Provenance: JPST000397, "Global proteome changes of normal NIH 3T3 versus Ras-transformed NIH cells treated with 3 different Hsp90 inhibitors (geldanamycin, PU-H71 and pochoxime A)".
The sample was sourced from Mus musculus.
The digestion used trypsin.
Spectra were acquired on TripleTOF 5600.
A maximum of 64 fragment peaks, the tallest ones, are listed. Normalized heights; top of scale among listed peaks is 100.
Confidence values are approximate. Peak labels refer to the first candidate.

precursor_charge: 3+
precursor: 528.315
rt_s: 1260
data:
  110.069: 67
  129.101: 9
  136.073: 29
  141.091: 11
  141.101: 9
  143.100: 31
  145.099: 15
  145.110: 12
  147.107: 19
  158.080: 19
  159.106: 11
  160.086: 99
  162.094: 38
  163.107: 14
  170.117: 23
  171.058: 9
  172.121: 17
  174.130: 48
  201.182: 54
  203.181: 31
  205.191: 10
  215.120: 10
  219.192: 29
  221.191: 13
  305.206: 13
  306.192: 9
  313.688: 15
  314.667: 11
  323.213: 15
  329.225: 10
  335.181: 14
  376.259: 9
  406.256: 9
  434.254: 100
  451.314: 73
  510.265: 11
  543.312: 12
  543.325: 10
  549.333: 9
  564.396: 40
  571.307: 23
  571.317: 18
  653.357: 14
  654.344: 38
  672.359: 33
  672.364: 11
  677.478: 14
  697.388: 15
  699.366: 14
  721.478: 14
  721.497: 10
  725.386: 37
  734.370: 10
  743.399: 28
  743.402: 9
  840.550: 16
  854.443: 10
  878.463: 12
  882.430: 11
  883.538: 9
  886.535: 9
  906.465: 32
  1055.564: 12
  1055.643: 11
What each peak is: 451.314 [y(1) +K[+304.2054]], 564.396 [y(2) +I], 677.478 [y(3) +L], 840.550 [y(4) +Y], 434.254 [b(1) +[+304.2054]-E], 571.317 [b(2) +H], 672.364 [b(3) +T], 743.399 [b(4) +A], 906.465 [b(5) +Y], 654.344 [b(3)-H2O], 725.386 [b(4)-H2O], 406.256 [a(1)], 543.325 [a(2)], 878.463 [a(5)], 110.069 [immonium H], 136.073 [immonium Y]
Peptide: [+304.2054]-EHTAYLIK[+304.2054]
Estimated probability: 0.99
Theoretical neutral mass: 1581.9340 Da
Explained intensity: 38%
Backbone bonds with an ion: 7 of 7
Protein: Cytochrome b-c1 complex subunit 1, mitochondrial (Uqcrc1, Q9CZ13)
Species: Mus musculus
Order taken from the database: none